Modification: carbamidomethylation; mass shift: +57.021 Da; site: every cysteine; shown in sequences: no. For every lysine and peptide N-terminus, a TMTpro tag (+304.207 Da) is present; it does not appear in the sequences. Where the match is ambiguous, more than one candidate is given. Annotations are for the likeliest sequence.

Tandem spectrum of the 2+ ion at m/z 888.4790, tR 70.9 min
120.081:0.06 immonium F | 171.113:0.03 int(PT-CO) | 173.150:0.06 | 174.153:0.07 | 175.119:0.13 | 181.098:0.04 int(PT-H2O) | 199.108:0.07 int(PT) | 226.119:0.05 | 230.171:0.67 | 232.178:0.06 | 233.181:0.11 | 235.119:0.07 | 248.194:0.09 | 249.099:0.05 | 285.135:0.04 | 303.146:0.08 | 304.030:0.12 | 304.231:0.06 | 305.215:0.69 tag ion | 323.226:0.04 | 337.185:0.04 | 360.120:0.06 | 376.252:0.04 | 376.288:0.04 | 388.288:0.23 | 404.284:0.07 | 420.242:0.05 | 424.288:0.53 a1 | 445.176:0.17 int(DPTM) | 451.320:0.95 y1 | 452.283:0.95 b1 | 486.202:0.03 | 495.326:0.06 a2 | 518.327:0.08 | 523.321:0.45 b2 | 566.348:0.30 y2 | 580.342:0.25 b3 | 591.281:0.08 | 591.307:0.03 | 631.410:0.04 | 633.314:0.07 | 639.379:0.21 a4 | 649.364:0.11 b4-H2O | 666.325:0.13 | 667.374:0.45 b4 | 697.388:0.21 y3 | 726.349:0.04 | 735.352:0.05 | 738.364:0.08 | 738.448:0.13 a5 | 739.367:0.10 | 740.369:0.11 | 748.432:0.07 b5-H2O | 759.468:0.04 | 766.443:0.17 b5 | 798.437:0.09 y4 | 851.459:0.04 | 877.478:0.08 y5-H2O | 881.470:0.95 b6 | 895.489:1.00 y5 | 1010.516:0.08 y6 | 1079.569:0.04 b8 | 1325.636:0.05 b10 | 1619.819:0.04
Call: FAGSVDPTMDK
Reliability: 99%
Molecular formula: C66[13C]14H128N14[15N]4O24S | Monoisotopic mass: 1774.9421 Da | Matched intensity: 72% | Cleavages seen: 10 of 10 | From protein: Argininosuccinate lyase (Asl, P20673) | Location: 13-23 | Observed mass: 1774.943 Da | Residues whose order the peaks leave open: none

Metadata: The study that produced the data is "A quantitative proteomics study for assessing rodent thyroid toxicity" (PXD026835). The sample was prepared from Rattus norvegicus. Recorded for this sample: strain: Wistar (RjHan:WI), male; material: liver; fraction: 1. Protease: trypsin. Tandem mass spectra were obtained on Q Exactive HF by means of HCD fragmentation.